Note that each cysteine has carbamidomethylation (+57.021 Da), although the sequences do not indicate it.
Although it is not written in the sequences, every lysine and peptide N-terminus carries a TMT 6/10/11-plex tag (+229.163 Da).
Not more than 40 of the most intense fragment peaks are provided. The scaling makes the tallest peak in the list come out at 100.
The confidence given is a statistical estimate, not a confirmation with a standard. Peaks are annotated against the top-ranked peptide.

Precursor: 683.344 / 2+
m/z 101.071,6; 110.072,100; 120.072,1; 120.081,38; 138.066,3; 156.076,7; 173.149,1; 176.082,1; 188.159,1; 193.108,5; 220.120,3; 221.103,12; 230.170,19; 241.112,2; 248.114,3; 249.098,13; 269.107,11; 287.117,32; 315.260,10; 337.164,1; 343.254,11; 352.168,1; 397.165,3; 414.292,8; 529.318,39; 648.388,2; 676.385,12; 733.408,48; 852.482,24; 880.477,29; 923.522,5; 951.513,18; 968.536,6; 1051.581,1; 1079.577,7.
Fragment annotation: 287.117 -> y2 +HM, 343.254 -> b1 +L, 414.292 -> b2 +A, 529.318 -> b3 +D, 676.385 -> b4 +F, 733.408 -> b5 +G, 880.477 -> b6 +F, 951.513 -> b7 +A, 1079.577 -> b8 +Q, 269.107 -> y2-H2O, 397.165 -> y3-H2O, 315.260 -> a1, 648.388 -> a4, 852.482 -> a6, 923.522 -> a7, 1051.581 -> a8, 337.164 -> AQH internal, 352.168 -> FGF internal, 101.071 -> immonium Q, 110.072 -> immonium H, 120.081 -> immonium F, 230.170 -> whole tag
First choice: LADFGFAQHM, probability 0.99
Modified residues: only the fixed ones | Molecular formula: C60[13C]4H93N14[15N]O16S | Theoretical neutral mass: 1364.6750 Da | Protein: Serine/threonine-protein kinase ULK3 (ULK3, Q6PHR2) | Position in protein: 155-164 | Species: Homo sapiens | Termini: one end was not made by the enzyme | Residues whose order the peaks leave open: H9-M10

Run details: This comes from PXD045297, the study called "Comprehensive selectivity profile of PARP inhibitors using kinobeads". Species of origin: Homo sapiens. Conditions of this sample: material: lysate mix of HEK293, K-562, HepG2 cells and placenta; method: kinobeads pull-down, TMT labelled. The proteins had been digested by trypsin.